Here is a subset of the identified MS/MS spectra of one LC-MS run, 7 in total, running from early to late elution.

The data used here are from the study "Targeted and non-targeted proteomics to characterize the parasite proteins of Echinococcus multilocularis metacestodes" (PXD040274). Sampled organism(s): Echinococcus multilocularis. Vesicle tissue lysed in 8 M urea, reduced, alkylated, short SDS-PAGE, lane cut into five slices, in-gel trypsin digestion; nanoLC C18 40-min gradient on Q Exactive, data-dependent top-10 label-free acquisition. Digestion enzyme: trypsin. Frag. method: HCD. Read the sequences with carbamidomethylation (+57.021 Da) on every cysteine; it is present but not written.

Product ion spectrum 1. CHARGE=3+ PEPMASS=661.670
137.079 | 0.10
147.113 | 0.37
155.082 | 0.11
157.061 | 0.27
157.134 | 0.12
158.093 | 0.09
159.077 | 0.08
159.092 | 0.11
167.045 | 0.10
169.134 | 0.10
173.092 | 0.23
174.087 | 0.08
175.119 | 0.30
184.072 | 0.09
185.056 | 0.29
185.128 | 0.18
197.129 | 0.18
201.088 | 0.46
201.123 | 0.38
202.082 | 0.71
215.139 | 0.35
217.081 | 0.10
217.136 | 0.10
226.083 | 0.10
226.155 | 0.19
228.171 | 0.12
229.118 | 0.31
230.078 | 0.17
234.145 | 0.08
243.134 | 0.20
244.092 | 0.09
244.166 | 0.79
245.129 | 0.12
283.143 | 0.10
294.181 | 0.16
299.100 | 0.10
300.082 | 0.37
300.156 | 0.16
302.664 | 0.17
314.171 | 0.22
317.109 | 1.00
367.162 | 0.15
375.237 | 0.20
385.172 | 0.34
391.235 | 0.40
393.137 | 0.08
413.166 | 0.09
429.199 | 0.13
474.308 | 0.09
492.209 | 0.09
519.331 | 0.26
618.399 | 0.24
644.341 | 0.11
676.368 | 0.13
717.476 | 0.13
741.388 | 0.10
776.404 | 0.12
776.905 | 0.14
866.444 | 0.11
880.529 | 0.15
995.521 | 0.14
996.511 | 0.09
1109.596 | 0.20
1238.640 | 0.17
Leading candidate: SNDLAEIENDYVVKFPK with an M+2 precursor (prob. 0.99)
Modifications: none
Bonds covered: 12 of 16
Observed mass: 1981.988 Da (M+2 peak)
Fragment ions: 147.113 y1 +K, 244.166 y2 +P, 391.235 y3 +F, 519.331 y4 +K, 618.399 y5 +V, 880.529 y7 +YV, 1109.596 y9 +ND, 1238.640 y10 +E, 676.368 y11++ +I, 776.404 y13++ +AE, 202.082 b2 +SN, 317.109 b3 +D, 226.155 y2-H2O, 184.072 b2-H2O, 185.056 b2-NH3, 299.100 b3-H2O, 300.082 b3-NH3, 413.166 b4-NH3, 174.087 a2, 157.134 internal LA-CO, 173.092 internal AE-CO, 185.128 internal LA, 201.088 internal AE, 201.123 internal DL-CO, 215.139 internal EI-CO, 217.136 internal FP-CO, 226.083 internal EN-H2O, 228.171 internal VK, 229.118 internal DL, 230.078 internal ND, 243.134 internal EI, 244.092 internal EN, 245.129 internal FP, 300.156 internal DLA, 314.171 internal LAE, 375.237 internal VKF, 429.199 internal DLAE, 474.308 internal VVKF, 492.209 internal NDYV, 776.905 y13++ 13C

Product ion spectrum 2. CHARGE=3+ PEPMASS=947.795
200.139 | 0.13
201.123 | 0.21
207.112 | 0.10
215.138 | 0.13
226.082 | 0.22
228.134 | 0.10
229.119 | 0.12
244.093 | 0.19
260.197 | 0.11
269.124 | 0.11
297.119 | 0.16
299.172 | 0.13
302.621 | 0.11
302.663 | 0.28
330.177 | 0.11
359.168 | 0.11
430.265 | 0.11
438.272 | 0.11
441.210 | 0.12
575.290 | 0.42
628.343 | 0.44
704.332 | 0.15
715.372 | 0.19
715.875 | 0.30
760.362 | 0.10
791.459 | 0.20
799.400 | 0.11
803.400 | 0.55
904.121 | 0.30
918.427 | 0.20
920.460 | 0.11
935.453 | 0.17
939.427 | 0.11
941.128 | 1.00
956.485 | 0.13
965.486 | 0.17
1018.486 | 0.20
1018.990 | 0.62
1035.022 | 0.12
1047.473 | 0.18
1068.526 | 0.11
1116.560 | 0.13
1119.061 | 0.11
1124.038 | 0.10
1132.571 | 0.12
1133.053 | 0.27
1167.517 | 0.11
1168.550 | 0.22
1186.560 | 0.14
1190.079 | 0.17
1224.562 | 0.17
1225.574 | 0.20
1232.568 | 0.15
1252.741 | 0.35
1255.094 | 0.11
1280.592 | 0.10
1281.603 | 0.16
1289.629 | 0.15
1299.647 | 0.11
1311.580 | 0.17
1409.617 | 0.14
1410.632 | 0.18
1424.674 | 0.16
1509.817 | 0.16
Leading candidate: ENAEFYREQLELLREDVEAQNSR with an M+3 precursor (prob. 0.90)
Modifications: none
Bonds covered: 9 of 22
Observed mass: 2840.363 Da (M+3 peak)
Fragment ions: 575.290 y5, 704.332 y6 +E, 803.400 y7 +V, 918.427 y8 +D, 1047.473 y9 +E, 715.372 y12++ +LLR, 244.093 b2 +EN, 1167.517 b9, 1280.592 b10 +L, 1409.617 b11 +E, 1018.486 b16++, 359.168 y3-NH3, 956.485 y16-NH3++, 1289.629 y21-NH3++, 226.082 b2-H2O, 297.119 b3-H2O, 1124.038 b18-NH3++, 941.128 precursor-NH3+++, 715.875 y12++ 13C, 1018.990 b16++ 13C, 1281.603 b10 13C, 1410.632 b11 13C

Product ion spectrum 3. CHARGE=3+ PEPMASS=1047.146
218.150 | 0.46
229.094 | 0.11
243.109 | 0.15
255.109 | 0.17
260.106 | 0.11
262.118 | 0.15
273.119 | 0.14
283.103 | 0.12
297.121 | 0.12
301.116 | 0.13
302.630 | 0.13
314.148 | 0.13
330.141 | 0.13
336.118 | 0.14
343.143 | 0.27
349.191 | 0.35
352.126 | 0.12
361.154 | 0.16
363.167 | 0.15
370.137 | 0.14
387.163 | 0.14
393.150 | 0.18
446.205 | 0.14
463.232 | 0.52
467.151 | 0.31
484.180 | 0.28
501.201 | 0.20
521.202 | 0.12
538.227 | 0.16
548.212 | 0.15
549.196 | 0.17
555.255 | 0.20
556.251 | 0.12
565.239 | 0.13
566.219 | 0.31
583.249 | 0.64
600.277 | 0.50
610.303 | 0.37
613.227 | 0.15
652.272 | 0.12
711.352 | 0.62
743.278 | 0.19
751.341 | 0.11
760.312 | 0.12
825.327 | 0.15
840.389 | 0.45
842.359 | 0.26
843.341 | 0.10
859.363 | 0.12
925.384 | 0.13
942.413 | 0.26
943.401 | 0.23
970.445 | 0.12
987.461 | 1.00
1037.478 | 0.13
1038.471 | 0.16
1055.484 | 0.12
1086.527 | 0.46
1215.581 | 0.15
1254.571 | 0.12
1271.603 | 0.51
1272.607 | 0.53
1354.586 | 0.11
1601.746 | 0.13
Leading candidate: NGTNNVCVTIYGDGASNQGQVFETFNMAK with an M+3 precursor (prob. 0.90)
Modifications: only the fixed ones
Bonds covered: 15 of 28
Observed mass: 3138.416 Da (M+3 peak)
Fragment ions: 218.150 y2 +AK, 349.191 y3 +M, 463.232 y4 +N, 610.303 y5 +F, 711.352 y6 +T, 840.389 y7 +E, 987.461 y8 +F, 1086.527 y9 +V, 1271.603 y11 +GQ, 273.119 b3 +NGT, 387.163 b4 +N, 501.201 b5 +N, 600.277 b6 +V, 760.312 b7 +C, 859.363 b8 +V, 446.205 y4-NH3, 970.445 y8-NH3, 1254.571 y11-NH3, 255.109 b3-H2O, 370.137 b4-NH3, 484.180 b5-NH3, 583.249 b6-NH3, 743.278 b7-NH3, 842.359 b8-NH3, 942.413 b9-H2O, 943.401 b9-NH3, 1055.484 b10-H2O, 229.094 internal NN, 243.109 internal NQ, 260.106 internal VC, 262.118 internal FN, 301.116 internal GDGA, 314.148 internal QGQ, 330.141 internal TNN, 336.118 internal YGD, 343.143 internal CVT-H2O, 361.154 internal CVT, 363.167 internal TFN, 1272.607 y11 13C

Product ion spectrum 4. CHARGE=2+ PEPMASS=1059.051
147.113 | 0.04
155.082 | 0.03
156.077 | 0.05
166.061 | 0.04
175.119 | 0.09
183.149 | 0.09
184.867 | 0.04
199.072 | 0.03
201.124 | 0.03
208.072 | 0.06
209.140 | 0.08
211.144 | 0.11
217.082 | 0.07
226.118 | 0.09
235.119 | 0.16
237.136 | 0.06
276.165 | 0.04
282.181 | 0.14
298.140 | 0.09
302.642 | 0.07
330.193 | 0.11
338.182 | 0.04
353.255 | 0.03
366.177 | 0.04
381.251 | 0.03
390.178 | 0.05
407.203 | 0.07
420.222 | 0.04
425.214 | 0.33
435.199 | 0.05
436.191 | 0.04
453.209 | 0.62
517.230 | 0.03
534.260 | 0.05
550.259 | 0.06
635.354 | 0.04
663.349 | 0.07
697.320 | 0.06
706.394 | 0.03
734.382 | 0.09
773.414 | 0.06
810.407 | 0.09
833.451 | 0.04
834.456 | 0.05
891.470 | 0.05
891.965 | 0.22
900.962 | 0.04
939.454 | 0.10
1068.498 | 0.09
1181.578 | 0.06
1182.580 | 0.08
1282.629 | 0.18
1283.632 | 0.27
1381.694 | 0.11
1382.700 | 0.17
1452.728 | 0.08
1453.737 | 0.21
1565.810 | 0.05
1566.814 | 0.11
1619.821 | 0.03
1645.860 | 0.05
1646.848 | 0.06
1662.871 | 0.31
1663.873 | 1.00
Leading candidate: DTVHPLAVTLEELYNGSTR with an M+2 precursor (prob. 0.90)
Modifications: none
Bonds covered: 15 of 18
Observed mass: 2116.087 Da (M+2 peak)
Fragment ions: 175.119 y1 +R, 276.165 y2 +T, 420.222 y4 +GS, 534.260 y5 +N, 697.320 y6 +Y, 810.407 y7 +L, 939.454 y8 +E, 1068.498 y9 +E, 1181.578 y10 +L, 1282.629 y11 +T, 1381.694 y12 +V, 1452.728 y13 +A, 1565.810 y14 +L, 1662.871 y15 +P, 217.082 b2 +DT, 453.209 b4 +VH, 550.259 b5 +P, 663.349 b6 +L, 734.382 b7 +A, 833.451 b8 +V, 517.230 y5-NH3, 1645.860 y15-NH3, 891.470 y16-H2O++, 891.965 y16-NH3++, 199.072 b2-H2O, 298.140 b3-H2O, 435.199 b4-H2O, 425.214 a4, 635.354 a6, 183.149 internal PL-CO, 201.124 internal TV, 209.140 internal VH-CO, 211.144 internal PL, 235.119 internal HP, 237.136 internal VH, 282.181 internal PLA, 338.182 internal TVH, 381.251 internal PLAV, 834.456 b8 13C, 1182.580 y10 13C, 1283.632 y11 13C, 1382.700 y12 13C, 1453.737 y13 13C, 1566.814 y14 13C, 1663.873 y15 13C

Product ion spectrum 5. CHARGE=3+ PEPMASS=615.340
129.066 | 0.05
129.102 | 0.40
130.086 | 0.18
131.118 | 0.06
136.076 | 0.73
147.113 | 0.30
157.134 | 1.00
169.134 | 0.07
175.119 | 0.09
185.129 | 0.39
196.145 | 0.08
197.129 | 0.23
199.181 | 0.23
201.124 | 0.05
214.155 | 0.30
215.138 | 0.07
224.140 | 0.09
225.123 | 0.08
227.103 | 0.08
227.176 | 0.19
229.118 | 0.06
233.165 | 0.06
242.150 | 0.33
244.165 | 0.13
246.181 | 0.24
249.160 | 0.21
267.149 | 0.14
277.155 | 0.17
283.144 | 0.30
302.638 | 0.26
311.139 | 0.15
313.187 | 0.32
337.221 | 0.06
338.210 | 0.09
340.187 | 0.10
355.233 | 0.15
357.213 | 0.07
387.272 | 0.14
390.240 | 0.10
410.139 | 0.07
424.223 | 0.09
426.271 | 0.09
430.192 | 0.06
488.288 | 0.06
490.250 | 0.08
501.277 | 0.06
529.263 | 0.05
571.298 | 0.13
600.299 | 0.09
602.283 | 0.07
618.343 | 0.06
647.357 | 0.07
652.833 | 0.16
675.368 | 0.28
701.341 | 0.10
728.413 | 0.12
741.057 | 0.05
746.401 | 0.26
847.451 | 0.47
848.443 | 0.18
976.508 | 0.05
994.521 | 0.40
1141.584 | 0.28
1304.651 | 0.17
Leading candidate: ALQLIYFFTAGKDEVK with an M+1 precursor (prob. 0.99)
Modifications: none
Bonds covered: 13 of 15
Observed mass: 1842.998 Da (M+1 peak)
Fragment ions: 147.113 y1 +K, 246.181 y2 +V, 490.250 y4 +DE, 618.343 y5 +K, 675.368 y6 +G, 746.401 y7 +A, 847.451 y8 +T, 994.521 y9 +F, 1141.584 y10 +F, 571.298 y10++, 1304.651 y11 +Y, 652.833 y11++, 185.129 b2 +AL, 313.187 b3 +Q, 426.271 b4 +L, 129.102 y1-H2O, 130.086 y1-NH3, 357.213 y3-H2O, 976.508 y9-H2O, 157.134 a2, 129.066 internal AG, 199.181 internal LI-CO, 201.124 internal EV-CO, 214.155 internal LQ-CO, 227.176 internal LI, 229.118 internal EV, 242.150 internal LQ, 249.160 internal IY-CO, 277.155 internal IY, 283.144 internal YF-CO, 311.139 internal YF, 355.233 internal LQL, 390.240 internal LIY, 424.223 internal IYF, 430.192 internal GKDE, 136.076 imm Y

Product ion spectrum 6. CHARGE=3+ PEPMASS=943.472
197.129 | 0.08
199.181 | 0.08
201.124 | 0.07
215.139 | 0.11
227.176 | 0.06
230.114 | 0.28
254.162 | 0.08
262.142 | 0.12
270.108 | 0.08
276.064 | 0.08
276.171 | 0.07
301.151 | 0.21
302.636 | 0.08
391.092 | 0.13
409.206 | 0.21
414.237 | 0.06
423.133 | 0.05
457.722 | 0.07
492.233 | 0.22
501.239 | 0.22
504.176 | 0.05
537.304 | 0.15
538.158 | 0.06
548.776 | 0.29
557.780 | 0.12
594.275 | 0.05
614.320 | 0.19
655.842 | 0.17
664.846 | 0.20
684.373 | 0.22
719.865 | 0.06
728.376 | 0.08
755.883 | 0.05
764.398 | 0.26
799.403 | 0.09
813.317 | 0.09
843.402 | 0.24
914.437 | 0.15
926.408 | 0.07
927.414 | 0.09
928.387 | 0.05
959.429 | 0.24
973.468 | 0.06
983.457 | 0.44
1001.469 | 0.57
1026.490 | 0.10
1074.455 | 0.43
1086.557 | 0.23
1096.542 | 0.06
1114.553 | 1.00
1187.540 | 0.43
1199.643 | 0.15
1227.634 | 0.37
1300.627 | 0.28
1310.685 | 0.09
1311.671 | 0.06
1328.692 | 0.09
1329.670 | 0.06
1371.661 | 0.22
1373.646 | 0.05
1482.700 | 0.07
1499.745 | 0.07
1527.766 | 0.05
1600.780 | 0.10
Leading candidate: RPPTFEDASLITQALLDCDFKFDK with an M+1 precursor (prob. 0.99)
Modifications: only the fixed ones
Bonds covered: 18 of 23
Observed mass: 2827.394 Da (M+1 peak)
Fragment ions: 262.142 y2 +DK, 409.206 y3 +F, 537.304 y4 +K, 684.373 y5 +F, 799.403 y6 +D, 959.429 y7 +C, 1074.455 y8 +D, 1187.540 y9 +L, 594.275 y9++, 1300.627 y10 +L, 1371.661 y11 +A, 1600.780 y13 +TQ, 254.162 b2 +RP, 728.376 b6, 843.402 b7 +D, 914.437 b8 +A, 457.722 b8++, 1001.469 b9 +S, 501.239 b9++, 1114.553 b10 +L, 557.780 b10++, 1227.634 b11 +I, 614.320 b11++, 1328.692 b12 +T, 664.846 b12++, 1527.766 b14 +QA, 764.398 b14++, 1482.700 y12-NH3, 983.457 b9-H2O, 492.233 b9-H2O++, 1096.542 b10-H2O, 548.776 b10-H2O++, 1310.685 b12-H2O, 1311.671 b12-NH3, 655.842 b12-H2O++, 719.865 b13-H2O++, 755.883 b14-NH3++, 973.468 a9, 1086.557 a10, 1199.643 a11, 197.129 internal IT-H2O, 199.181 internal LI-CO, 201.124 internal SL, 215.139 internal IT, 227.176 internal LI, 230.114 internal TQ, 276.064 internal DC, 276.171 internal FK, 301.151 internal TQA, 391.092 internal DCD, 414.237 internal ITQA, 423.133 internal CDF, 504.176 internal LDCD, 538.158 internal DCDF

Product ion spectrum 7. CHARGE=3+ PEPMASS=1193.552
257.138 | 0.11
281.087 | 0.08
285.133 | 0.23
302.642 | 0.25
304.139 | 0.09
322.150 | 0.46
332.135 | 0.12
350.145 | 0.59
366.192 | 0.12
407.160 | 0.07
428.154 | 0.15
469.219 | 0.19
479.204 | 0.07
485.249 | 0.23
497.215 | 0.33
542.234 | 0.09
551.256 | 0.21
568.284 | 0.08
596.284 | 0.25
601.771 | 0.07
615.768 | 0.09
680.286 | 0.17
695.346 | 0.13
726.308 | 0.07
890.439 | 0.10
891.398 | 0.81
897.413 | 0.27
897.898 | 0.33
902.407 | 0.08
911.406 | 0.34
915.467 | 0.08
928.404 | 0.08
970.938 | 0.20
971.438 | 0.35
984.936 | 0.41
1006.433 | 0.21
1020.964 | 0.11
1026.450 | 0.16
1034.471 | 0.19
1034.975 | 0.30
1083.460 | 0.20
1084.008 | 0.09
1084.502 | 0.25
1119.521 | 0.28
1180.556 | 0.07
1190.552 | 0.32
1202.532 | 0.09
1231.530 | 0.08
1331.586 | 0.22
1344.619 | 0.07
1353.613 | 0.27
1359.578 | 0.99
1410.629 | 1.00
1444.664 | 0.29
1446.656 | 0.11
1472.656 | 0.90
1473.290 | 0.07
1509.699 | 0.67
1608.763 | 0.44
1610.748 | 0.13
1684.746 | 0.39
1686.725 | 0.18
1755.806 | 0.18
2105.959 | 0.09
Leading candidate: SSGYRPCFAGFEIPDHFVVGYALDYNEYFR with an M+2 precursor (prob. 0.99)
Modifications: only the fixed ones
Bonds covered: 17 of 29
Observed mass: 3577.634 Da (M+2 peak)
Fragment ions: 485.249 y3 +YFR, 891.398 y6 +YNE, 1006.433 y7 +D, 1119.521 y8 +L, 1190.552 y9 +A, 1353.613 y10 +Y, 1410.629 y11 +G, 1509.699 y12 +V, 1608.763 y13 +V, 1755.806 y14 +F, 551.256 b5, 1026.450 b9, 1083.460 b10 +G, 542.234 b10++, 615.768 b11++ +F, 1359.578 b12 +E, 680.286 b12++, 1472.656 b13 +I, 1684.746 b15 +PD, 911.406 b16++ +H, 984.936 b17++ +F, 1034.471 b18++ +V, 1084.008 b19++ +V, 596.284 y4-H2O, 902.407 b16-H2O++, 1331.586 a12, 1444.664 a13, 257.138 internal HF-CO, 285.133 internal HF, 350.145 internal PDH, 497.215 internal PDHF, 695.346 internal PDHFVV, 1034.975 b18++ 13C, 1084.502 b19++ 13C